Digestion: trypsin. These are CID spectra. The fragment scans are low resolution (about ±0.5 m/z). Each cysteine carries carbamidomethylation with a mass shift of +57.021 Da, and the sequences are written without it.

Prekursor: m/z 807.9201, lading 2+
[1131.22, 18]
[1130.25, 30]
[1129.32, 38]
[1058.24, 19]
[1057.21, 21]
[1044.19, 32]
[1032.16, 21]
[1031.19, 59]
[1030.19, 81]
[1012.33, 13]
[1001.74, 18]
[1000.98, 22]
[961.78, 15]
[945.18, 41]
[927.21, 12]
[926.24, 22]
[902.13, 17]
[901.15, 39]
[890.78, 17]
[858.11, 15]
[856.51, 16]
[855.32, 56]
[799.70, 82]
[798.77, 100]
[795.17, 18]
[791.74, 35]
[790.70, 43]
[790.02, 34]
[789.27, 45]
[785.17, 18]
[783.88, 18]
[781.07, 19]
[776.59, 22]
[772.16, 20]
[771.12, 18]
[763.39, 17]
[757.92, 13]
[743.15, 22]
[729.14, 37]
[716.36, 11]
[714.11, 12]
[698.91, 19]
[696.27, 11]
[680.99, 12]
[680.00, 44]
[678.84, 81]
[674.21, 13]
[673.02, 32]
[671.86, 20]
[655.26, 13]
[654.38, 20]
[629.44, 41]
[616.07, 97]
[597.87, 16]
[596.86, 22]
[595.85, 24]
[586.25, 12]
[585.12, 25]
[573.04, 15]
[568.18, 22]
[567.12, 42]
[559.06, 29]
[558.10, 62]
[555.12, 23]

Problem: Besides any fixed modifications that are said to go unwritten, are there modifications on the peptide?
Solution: The answer is no.

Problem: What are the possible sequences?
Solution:
1. EEVKVEVEDGNVLR - 99%

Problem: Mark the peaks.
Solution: {"558.10": "y5+", "559.06": "y5+ iso1", "567.12": "b5-H2O+", "585.12": "b5+", "586.25": "b5+ iso1", "629.44": "y11++", "673.02": "y6+", "674.21": "y6+ iso1", "678.84": "y12++", "714.11": "b6+", "743.15": "y13++", "785.17": "y7-NH3+ or a7+", "795.17": "b7-H2O+", "798.77": "precursor-H2O++", "901.15": "y8+", "902.13": "y8+ iso1", "1030.19": "y9+", "1031.19": "y9+ iso1", "1057.21": "b9+", "1129.32": "y10+", "1130.25": "y10+ iso1"}